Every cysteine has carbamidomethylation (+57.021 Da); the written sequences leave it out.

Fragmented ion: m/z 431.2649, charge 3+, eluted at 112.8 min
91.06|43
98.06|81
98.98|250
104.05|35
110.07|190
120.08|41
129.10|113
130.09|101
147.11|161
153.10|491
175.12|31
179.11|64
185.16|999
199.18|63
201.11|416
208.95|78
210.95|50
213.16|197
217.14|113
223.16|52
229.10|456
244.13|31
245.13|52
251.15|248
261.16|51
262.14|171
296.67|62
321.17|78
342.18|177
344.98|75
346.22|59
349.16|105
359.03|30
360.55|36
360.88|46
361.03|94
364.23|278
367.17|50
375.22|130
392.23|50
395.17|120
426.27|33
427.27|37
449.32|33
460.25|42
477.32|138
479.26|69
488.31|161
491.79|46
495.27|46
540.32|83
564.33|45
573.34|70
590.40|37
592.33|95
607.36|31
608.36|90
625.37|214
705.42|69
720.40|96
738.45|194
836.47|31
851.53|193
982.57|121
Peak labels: 104.05 -> Imm-M; 110.07 -> Imm-H; 129.10 -> y1-H2O; 130.09 -> y1-NH3; 147.11 -> y1; 185.16 -> a2; 201.11 -> internal PM-CO; 213.16 -> b2; 217.14 -> internal MI-CO; 223.16 -> internal IH-CO; 229.10 -> internal PM; 244.13 -> y2-H2O; 245.13 -> internal MI; 251.15 -> internal IH; 262.14 -> y2; 342.18 -> internal PMI; 360.55 -> y9^3; 360.88 -> y9^3 M+1; 364.23 -> internal IIH; 375.22 -> y3; 426.27 -> y7^2; 477.32 -> internal IIHL; 479.26 -> internal HLLD; 488.31 -> y4; 491.79 -> y8^2; 495.27 -> internal MIIH; 540.32 -> y9^2; 564.33 -> b10-H2O^2; 573.34 -> b10^2; 592.33 -> internal PMIIH; 607.36 -> y5-H2O; 625.37 -> y5; 738.45 -> y6; 851.53 -> y7; 982.57 -> y8
Candidates:
  LVPMIIHLLDK	0.99
PTMs: none
Calculated mass: 1290.7734 Da
Precursor mass error: -0.4 ppm
Matched intensity: 70%
Bonds covered: 9 of 10
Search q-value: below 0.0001
Observed mass: 1290.773 Da

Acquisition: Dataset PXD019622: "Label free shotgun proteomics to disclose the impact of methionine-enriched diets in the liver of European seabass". organism=Dicentrarchus labrax. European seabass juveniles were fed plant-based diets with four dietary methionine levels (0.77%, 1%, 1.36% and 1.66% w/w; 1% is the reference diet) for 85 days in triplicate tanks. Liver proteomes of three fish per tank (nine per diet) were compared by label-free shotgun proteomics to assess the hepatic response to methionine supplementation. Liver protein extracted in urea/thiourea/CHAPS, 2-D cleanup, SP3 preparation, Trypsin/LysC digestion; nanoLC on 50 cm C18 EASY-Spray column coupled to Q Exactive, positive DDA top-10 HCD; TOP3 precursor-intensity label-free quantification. Experimental condition: material: liver; time: 85 days of feeding. For digestion, trypsin was used. Mass spectrometer used: Q Exactive.